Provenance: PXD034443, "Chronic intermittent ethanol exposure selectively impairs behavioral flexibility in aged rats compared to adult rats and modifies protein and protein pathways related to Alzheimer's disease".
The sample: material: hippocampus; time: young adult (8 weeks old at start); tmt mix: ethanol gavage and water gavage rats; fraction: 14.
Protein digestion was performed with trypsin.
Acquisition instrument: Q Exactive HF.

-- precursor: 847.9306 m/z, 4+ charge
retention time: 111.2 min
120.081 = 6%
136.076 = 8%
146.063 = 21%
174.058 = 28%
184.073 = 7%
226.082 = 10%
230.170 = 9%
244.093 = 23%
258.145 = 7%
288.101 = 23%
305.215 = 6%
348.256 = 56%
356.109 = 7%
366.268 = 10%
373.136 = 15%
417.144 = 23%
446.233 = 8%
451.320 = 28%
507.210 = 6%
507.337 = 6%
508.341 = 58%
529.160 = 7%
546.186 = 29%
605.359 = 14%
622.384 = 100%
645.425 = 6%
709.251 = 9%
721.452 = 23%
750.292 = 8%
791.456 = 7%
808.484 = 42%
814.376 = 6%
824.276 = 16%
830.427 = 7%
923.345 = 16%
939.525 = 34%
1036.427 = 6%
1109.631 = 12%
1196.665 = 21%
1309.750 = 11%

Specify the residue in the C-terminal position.
K, lysine.

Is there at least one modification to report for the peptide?
Affirmative: acetylation on the N-terminus, carbamidomethylation on C17 and a TMTpro tag on K28.

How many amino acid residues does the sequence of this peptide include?
The peptide has 28 residues.

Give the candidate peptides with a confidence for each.
(ac)-MNEEYDVIVLGTGLTEC(cam)ILSGIMSVNGK(tmtpro)
Posterior probability: 0.99

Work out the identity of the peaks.
imm(Y) (136.076); a(1) (146.063); b(1) (174.058); internal-NE-H2O (226.082); internal-NE (244.093); internal-LSG (258.145); b(2) (288.101); cleaved tag (305.215); internal-NEE (373.136); b(3) (417.144); y(1) (451.320); internal-EYDV (507.210); y(2) (508.341); b(4)-NH3 (529.160); b(4) (546.186); y(3)-NH3 (605.359); y(3) (622.384); b(5) (709.251); y(4) (721.452); y(5)-NH3 (791.456); y(5) (808.484); b(6) (824.276); b(7) (923.345); y(6) (939.525); b(8) (1036.427); y(8) (1109.631); y(9) (1196.665); y(10) (1309.750)

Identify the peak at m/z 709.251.
The peak at m/z 709.251 is b(5): the first 5 residues (MNEEY), charge 1+.